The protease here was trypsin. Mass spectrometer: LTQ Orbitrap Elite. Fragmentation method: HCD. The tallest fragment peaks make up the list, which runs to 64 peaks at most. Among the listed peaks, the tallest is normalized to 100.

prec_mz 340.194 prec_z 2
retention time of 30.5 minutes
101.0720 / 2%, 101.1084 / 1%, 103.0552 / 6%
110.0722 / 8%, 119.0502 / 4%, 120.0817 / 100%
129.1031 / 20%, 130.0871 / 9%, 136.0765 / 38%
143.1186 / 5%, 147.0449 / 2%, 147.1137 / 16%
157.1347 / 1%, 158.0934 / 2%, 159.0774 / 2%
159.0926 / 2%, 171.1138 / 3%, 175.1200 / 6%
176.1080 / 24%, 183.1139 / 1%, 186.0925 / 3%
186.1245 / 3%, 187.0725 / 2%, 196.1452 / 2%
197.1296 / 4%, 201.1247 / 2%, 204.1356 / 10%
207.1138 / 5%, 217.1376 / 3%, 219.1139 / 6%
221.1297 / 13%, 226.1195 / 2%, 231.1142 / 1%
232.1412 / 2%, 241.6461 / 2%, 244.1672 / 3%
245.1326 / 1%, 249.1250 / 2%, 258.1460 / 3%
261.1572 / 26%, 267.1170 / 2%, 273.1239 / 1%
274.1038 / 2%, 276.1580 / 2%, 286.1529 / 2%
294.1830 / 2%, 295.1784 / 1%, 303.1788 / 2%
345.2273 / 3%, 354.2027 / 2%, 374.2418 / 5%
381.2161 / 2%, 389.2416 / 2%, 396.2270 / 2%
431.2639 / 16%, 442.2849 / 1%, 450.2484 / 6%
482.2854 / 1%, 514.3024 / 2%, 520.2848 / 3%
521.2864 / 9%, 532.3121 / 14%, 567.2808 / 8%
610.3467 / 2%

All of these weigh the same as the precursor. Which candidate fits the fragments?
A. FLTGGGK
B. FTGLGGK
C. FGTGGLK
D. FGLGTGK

B. Matched b and y ion counts: 4 for A, 7 for B, 3 for C and 3 for D.

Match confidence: 99%
Fragment matches: 147.11 = y1, 204.14 = y2, 261.16 = y3, 374.24 = y4, 431.26 = y5, 532.31 = y6, 249.13 = b2, 129.10 = y1-H2O, 130.09 = y1-NH3, 186.12 = y2-H2O, 514.30 = y6-H2O, 258.15 = y6-NH3(2+), 231.11 = b2-H2O, 221.13 = a2, 143.12 = GL-CO internal, 159.08 = TG internal, 171.11 = GL internal, 101.11 = immonium K, 120.08 = immonium F